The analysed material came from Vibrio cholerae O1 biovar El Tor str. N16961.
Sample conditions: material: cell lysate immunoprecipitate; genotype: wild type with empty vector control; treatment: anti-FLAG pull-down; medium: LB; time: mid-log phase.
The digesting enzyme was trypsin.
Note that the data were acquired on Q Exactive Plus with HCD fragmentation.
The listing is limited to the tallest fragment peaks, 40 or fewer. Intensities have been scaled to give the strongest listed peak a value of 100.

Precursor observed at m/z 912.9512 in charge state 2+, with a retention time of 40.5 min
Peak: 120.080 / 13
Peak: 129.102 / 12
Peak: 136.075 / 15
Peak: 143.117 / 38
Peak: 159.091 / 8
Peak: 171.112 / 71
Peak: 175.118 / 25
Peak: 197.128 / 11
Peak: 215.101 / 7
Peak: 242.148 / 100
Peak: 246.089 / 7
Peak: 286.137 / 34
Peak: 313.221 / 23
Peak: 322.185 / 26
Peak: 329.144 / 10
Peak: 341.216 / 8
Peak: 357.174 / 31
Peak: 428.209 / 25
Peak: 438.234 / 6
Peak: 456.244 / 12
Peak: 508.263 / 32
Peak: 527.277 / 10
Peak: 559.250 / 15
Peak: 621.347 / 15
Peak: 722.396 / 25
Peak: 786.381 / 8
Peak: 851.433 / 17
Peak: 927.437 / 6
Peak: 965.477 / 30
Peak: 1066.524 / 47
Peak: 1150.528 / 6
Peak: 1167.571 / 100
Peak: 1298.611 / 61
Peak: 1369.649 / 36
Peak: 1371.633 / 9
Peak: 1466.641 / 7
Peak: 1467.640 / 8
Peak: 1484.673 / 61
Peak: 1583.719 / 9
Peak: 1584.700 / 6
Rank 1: VAAVDAMTTNETLWFR
P(correct): 99%
Alternatives: n/a
Monoisotopic mass: 1823.8876 Da | Intensity explained: 85% | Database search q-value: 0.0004 | Source protein: Chemotaxis protein methyltransferase 1 (cheR1, Q9KQ06) | Protein positions: 67-82 | Order not fixed by the main ion series: V1-A2
Fragment matches: [(120.080, "immonium F"), (143.117, "a2+"), (159.091, "immonium W"), (171.112, "b2+"), (175.118, "y1+"), (215.101, "int(VD)"), (242.148, "b3+"), (286.137, "int(AVD)"), (313.221, "a4+"), (322.185, "y2+"), (341.216, "b4+"), (357.174, "int(AAVD)"), (438.234, "b5-H2O+"), (456.244, "b5+"), (508.263, "y3+"), (527.277, "b6+"), (621.347, "y4+"), (722.396, "y5+"), (851.433, "y6+"), (965.477, "y7+"), (1066.524, "y8+"), (1167.571, "y9+"), (1298.611, "y10+"), (1369.649, "y11+"), (1467.640, "y12-NH3+"), (1484.673, "y12+")]